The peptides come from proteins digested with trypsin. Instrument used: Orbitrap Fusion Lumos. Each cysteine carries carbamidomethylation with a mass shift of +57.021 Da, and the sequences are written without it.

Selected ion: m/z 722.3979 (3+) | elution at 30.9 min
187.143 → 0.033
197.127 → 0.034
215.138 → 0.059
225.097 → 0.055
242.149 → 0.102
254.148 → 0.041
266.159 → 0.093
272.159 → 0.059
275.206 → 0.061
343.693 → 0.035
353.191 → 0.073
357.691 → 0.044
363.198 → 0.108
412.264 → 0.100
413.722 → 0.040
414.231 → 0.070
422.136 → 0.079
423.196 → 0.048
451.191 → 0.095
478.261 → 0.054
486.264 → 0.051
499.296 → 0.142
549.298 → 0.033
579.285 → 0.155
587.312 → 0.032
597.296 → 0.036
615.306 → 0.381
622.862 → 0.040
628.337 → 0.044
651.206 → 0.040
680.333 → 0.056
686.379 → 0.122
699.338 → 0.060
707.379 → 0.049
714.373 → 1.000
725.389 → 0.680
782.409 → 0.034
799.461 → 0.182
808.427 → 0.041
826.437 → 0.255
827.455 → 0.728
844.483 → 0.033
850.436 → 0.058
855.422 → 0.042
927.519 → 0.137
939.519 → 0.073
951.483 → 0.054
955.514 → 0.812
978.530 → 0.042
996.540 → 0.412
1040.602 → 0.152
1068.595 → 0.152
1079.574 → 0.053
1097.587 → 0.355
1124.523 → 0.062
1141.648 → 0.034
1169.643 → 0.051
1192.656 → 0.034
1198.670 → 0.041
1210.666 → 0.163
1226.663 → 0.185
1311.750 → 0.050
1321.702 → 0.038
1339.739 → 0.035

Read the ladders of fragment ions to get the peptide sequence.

Converting the precursor at m/z 722.3979 (3+) to neutral mass gives 2164.172 Da.

y series (read from the C-terminus; start 19.018, water plus a proton):
y2 275.206: +256.188 = tentatively K + K
y3 412.264: +137.058 = H
y4 499.296: +87.032 = S
y5 628.337: +129.041 = E
y6 725.389: +97.052 = P
y7 826.437: +101.048 = T
y8 939.519: +113.082 = L/I
y9 996.540: +57.021 = G
y10 1097.587: +101.047 = T
y11 1210.666: +113.079 = L/I
Last y ion to whole peptide (MH+): 954.51 = residues not identified by this step

b ions, from the N-terminus, starting at a proton (1.007):
b 486.264: +485.257 = residues not identified by this step
b 615.306: +129.042 = E
b 714.373: +99.067 = V
b 827.455: +113.082 = L/I
b 955.514: +128.059 = Q
b 1068.595: +113.081 = L/I
b 1169.643: +101.048 = T
b 1226.663: +57.020 = G
b 1339.739: +113.076 = L/I

These steps get as far as {485.257}EVLQLTGLTPESH{256.188}, leaving the gaps open. Each L may be isoleucine.

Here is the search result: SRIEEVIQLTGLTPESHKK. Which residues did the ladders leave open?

485.257 Da is SRIE, whose residues add up to 485.260.
256.188 Da is KK, whose residues add up to 256.190.
Its calculated mass is 2164.185 Da, and the precursor gives 2164.172.

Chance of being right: 99%
Annotated peaks: 187.14 int(LT-CO), 197.13 int(LT-H2O), 215.14 int(LT), 225.10 int(SH), 242.15 int(IQ), 254.15 int(LTG-H2O), 266.16 int(HK), 272.16 int(LTG), 275.21 y2, 353.19 int(SHK), 357.69 b6++, 363.20 y6++, 412.26 y3, 413.72 y7++, 414.23 b7++, 451.19 int(PESH), 478.26 b8++, 486.26 b4, 499.30 y4, 549.30 y10++, 579.29 int(PESHK), 587.31 a5, 597.30 b5-H2O, 615.31 b5, 628.34 y5, 686.38 a6, 707.38 y6-H2O, 714.37 b6, 725.39 y6, 799.46 a7, 808.43 y7-H2O, 826.44 y7, 827.46 b7, 927.52 a8, 939.52 y8, 955.51 b8, 978.53 y9-H2O, 996.54 y9, 1040.60 a9, 1068.60 b9, 1079.57 y10-H2O, 1097.59 y10, 1141.65 a10, 1169.64 b10, 1192.66 y11-H2O, 1198.67 a11, 1210.67 y11, 1226.66 b11, 1311.75 a12, 1321.70 y12-NH3, 1339.74 b12